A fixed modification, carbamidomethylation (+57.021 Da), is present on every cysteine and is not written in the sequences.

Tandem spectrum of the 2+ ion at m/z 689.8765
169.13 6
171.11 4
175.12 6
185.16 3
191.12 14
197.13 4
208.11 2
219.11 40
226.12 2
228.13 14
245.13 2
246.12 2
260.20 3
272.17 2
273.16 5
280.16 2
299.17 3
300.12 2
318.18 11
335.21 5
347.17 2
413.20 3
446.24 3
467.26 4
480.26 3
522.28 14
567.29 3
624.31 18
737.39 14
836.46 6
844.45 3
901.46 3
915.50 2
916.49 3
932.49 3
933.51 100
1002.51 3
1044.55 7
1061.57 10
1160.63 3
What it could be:
#1 FAVQPVLGSAFSR: near certain, 99%
Modified residues: none
Theoretical neutral mass: 1377.7405 Da
Precursor mass error: -1.5 ppm
Explained intensity: 88%
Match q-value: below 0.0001
Organism: Ruegeria pomeroyi
Observed mass: 1377.738 Da
Fragment assignments: [(169.13, "internal PV-CO"), (171.11, "internal AV"), (175.12, "y1+"), (191.12, "a2+"), (197.13, "internal PV"), (219.11, "b2+"), (226.12, "internal QP"), (228.13, "internal VQ"), (245.13, "y2-NH3+"), (299.17, "internal AVQ"), (318.18, "b3+"), (446.24, "b4+"), (467.26, "y9++"), (480.26, "y4+"), (522.28, "y10-H2O++"), (567.29, "y5+"), (624.31, "y6+"), (737.39, "y7+"), (836.46, "y8+"), (915.50, "y9-H2O+"), (916.49, "y9-NH3+"), (933.51, "y9+"), (1044.55, "y10-NH3+"), (1061.57, "y10+"), (1160.63, "y11+")]

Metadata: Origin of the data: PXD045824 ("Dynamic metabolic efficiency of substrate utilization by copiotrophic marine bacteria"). Species in the dataset: Alteromonas macleodii and Ruegeria pomeroyi DSS-3. Two copiotrophic marine bacteria, Ruegeria pomeroyi DSS-3 and Alteromonas macleodii MIT1002, were grown in batch culture on glucose, acetate, or both at equal carbon equivalents. Growth, uptake, respiration and gene and protein expression were followed through the growth cycle to understand determinants of bacterial growth and carbon use efficiency. Proteomes of biological triplicates were measured by label-free LC-MS/MS. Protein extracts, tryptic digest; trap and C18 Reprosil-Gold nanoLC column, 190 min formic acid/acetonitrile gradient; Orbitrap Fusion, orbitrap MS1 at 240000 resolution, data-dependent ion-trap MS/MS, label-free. The sample: strain: DSS-3; material: cells; medium: acetate. Digestion was done with trypsin. MS used: Orbitrap Fusion.